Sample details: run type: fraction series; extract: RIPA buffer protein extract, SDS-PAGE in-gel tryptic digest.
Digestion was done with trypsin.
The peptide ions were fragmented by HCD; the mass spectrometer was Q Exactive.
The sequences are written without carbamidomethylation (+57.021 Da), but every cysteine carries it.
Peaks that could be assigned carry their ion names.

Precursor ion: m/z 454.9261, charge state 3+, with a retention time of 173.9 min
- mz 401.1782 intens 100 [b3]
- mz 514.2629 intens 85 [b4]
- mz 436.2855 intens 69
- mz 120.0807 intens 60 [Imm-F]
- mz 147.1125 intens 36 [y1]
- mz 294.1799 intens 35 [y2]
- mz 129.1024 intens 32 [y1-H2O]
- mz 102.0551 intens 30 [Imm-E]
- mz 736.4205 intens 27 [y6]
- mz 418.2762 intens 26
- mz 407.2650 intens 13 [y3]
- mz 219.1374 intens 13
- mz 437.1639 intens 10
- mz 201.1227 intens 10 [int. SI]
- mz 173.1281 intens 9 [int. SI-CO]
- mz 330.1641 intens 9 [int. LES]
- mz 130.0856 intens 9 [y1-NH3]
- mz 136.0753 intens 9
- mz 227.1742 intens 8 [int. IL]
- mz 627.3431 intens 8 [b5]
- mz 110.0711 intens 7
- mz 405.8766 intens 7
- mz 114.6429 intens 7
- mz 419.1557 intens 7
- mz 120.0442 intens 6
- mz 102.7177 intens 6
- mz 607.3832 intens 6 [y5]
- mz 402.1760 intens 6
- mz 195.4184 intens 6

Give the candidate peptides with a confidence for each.
REDILESILFK (confidence 0.99)

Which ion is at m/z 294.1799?
The peak at m/z 294.1799 is assigned to y2, which represents the last 2 residues (FK), charge 1+.

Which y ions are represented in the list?
y1, y2, y3, y5 and y6.